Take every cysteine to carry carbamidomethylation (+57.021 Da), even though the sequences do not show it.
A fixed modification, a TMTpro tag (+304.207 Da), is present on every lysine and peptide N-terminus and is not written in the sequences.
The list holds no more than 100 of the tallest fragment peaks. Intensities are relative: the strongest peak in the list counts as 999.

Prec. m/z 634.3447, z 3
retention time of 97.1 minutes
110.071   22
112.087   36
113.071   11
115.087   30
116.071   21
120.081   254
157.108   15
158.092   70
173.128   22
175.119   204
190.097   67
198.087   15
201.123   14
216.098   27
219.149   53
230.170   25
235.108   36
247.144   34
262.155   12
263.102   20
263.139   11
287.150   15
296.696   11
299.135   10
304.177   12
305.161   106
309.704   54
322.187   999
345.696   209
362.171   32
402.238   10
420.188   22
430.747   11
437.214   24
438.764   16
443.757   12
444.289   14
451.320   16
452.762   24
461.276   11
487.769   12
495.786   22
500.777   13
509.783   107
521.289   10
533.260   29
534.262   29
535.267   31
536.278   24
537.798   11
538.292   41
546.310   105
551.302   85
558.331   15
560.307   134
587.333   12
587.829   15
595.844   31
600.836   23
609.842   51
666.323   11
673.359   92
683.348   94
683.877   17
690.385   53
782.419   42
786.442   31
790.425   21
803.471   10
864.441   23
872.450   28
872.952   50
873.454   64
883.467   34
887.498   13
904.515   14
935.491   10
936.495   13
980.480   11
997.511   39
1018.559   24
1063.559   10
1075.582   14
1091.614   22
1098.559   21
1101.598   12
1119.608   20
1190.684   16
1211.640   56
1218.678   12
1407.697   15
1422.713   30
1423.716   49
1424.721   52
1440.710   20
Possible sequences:
- RGGDLTNTVFVDFR, 99%
Theoretical neutral mass: 1900.0128 Da
Matched intensity: 75%
Backbone bonds with an ion: 11 of 13
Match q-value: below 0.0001
Source protein: Sodium/calcium exchanger 1 (SLC8A1, P32418)
Measured neutral mass: 1900.012 Da
Residues whose order the peaks leave open: G2-D4
Fragment ions:
175.12 → y1
322.19 → y2
437.21 → y3
536.28 → y4
683.35 → y5
782.42 → y6
883.47 → y7
997.51 → y8
1098.56 → y9
1211.64 → y10
1440.71 → y13
690.39 → b4
345.70 → b4²⁺
803.47 → b5
402.24 → b5²⁺
904.52 → b6
452.76 → b6²⁺
1018.56 → b7
509.78 → b7²⁺
1119.61 → b8
560.31 → b8²⁺
1218.68 → b9
609.84 → b9²⁺
790.43 → b12²⁺
157.11 → y1-H2O
158.09 → y1-NH3
304.18 → y2-H2O
305.16 → y2-NH3
420.19 → y3-NH3
666.32 → y5-NH3
980.48 → y8-NH3
558.33 → b3-NH3
673.36 → b4-NH3
786.44 → b5-NH3
443.76 → b6-H2O²⁺
500.78 → b7-H2O²⁺
1101.60 → b8-H2O
551.30 → b8-H2O²⁺
600.84 → b9-H2O²⁺
1091.61 → a8
1190.68 → a9
173.13 → int. TV-CO
198.09 → int. TN-H2O
201.12 → int. TV
216.10 → int. TN
219.15 → int. VF-CO
235.11 → int. DF-CO
247.14 → int. VF
263.10 → int. DF
362.17 → int. FVD
112.09 → immonium R-NH3
120.08 → immonium F

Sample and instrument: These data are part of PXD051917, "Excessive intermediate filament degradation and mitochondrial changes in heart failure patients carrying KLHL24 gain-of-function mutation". The sample was sourced from Homo sapiens. The peptides result from digestion with trypsin. Instrument and fragmentation method: Orbitrap Exploris 480, HCD.